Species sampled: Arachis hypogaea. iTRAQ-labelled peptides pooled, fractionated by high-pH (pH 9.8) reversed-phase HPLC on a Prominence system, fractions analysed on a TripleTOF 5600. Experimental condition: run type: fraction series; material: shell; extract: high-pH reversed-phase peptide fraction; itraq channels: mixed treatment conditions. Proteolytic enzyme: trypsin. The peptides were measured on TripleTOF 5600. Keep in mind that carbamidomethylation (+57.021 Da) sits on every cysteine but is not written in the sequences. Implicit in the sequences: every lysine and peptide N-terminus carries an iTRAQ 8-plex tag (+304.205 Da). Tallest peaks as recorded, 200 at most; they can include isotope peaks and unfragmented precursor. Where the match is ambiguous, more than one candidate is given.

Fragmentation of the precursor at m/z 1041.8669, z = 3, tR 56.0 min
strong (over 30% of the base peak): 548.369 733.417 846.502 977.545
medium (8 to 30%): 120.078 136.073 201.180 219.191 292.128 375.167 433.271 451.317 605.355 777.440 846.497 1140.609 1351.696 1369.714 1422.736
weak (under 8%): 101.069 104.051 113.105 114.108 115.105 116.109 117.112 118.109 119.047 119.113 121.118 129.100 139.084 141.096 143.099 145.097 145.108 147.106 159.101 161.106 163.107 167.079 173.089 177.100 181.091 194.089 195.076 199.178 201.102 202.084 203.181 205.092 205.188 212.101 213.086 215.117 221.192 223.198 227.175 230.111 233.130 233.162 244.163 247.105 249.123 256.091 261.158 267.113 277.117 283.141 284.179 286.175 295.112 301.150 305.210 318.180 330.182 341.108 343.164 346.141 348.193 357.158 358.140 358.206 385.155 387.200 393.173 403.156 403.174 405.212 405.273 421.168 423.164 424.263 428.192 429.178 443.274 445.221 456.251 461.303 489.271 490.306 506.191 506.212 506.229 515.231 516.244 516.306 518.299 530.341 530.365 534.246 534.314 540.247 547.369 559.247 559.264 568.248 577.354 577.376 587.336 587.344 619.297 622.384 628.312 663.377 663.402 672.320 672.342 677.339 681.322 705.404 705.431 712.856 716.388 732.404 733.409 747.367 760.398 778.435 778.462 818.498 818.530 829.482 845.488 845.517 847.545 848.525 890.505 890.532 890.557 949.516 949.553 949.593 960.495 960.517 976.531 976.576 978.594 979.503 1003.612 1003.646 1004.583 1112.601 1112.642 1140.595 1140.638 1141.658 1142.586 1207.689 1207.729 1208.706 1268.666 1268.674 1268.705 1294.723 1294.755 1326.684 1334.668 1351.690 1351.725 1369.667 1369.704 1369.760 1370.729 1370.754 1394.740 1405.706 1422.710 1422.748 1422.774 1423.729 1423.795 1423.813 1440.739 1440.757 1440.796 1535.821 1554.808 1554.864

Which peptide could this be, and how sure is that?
{"QTAQLMYQTALFESGFLLNDPK": "secure, 99%"}

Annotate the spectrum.
548.369 y2, 977.545 b6, 733.417 b4, 1351.696 b9-H2O, 1140.609 b7, 433.271 b1, 375.167 internal YQT-H2O, 1422.736 b10-H2O, 136.073 imm Y, 605.355 b3, 846.497 b5, 292.128 internal YQ, 451.317 y1, 777.440 y4, 1268.666 b8, 113.105 tag reporter, 118.109 tag reporter, 115.105 tag reporter, 890.532 y5, 534.314 b2, 114.108 tag reporter, 305.210 cleaved tag, 116.109 tag reporter, 117.112 tag reporter, 277.117 internal FE, 119.113 tag reporter, 663.402 y3, 1003.612 y6, 121.118 tag reporter, 818.498 a5, 261.158 internal LF, 516.306 b2-H2O, 1369.704 b9, 301.150 internal TAQ, 283.141 internal TAQ-H2O, 393.173 internal YQT, 267.113 internal MY-CO, 1440.739 b10, 104.051 imm M, 286.175 internal TAL, 587.344 b3-H2O, 249.123 internal FE-CO, 1207.689 y8, 213.086 internal DP, 1112.601 a7, 1294.723 y9, 318.180 internal GFL, 405.212 internal SGFL, 421.168 internal FESG, 295.112 internal MY, 1423.729 b10-H2O 13C, 577.354 a3, 405.273 a1, 1535.821 b11-H2O, 716.388 b4-NH3, 960.517 b6-NH3, 227.175 internal LL, 199.178 internal LL-CO, 829.482 b5-NH3, 1423.795 y10, 101.069 imm Q

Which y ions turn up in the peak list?
y1, y2, y3, y4, y5, y6, y8, y9 and y10.

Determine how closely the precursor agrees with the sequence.
The m/z calculates to 1041.8930, so the error is -25.1 ppm.

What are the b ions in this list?
b1, b2, b3, b4, b5, b6, b7, b8, b9 and b10.

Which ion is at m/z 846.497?
mz=846.497; ion=b5; description=the first 5 residues (QTAQL), charge 1+